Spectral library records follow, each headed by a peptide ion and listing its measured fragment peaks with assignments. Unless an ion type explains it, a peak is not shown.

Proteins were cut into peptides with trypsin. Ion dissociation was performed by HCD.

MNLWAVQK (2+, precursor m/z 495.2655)
104.053 (999) [imm M]; 129.102 (658) [y(1)-H2O]; 130.086 (198) [y(1)-NH3]; 147.113 (347) [y(1)]
159.091 (238) [imm W]; 200.138 (148) [int NL-CO]; 228.135 (206) [int NL]; 229.065 (166) [b(2)-NH3]
246.089 (583) [b(2)]; 258.147 (150) [y(2)-NH3]; 275.172 (265) [y(2)]; 374.240 (344) [y(3)]
445.277 (438) [y(4)]; 631.358 (344) [y(5)]; 744.433 (205) [y(6)]; 858.473 (207) [y(7)]
Confidence: secure, 99%

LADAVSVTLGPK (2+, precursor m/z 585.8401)
129.102 (654) [y(1)-H2O]; 147.113 (113) [y(1)]; 157.133 (811) [a(2)]; 159.077 (82) [int AD-CO]
185.128 (622) [b(2)]; 187.071 (104) [int AD]; 226.154 (75) [y(2)-H2O]; 244.166 (201) [y(2)]
258.109 (149) [int ADA]; 286.141 (96) [int DAV]; 300.155 (572) [b(3)]; 301.189 (417) [y(3)]
343.195 (65) [a(4)]; 371.193 (182) [b(4)]; 414.270 (190) [y(4)]; 515.315 (323) [y(5)]
614.384 (162) [y(6)]; 701.416 (999) [y(7)]; 800.488 (400) [y(8)]; 871.531 (300) [y(9)]
986.549 (709) [y(10)]; 1057.589 (327) [y(11)]
Confidence: secure, 99%

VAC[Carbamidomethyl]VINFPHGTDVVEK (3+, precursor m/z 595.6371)
171.113 (559) [b(2)]; 258.144 (365) [y(2)-H2O]; 276.155 (203) [y(2)]; 327.202 (220) [int VIN]
331.144 (554) [b(3)]; 442.727 (302) [y(8) 2+]; 487.231 (202) [int C[Carbamidomethyl]VIN]; 491.251 (283) [y(9) 2+]
491.756 (325) [y(9) 2+ iso1]; 607.285 (182) [int PHGTDV]; 678.351 (319) [y(12) 2+]; 747.389 (398) [y(7)]
884.432 (215) [y(8)]; 981.495 (999) [y(9)]; 1242.592 (218) [y(11)]
Confidence: secure, 99%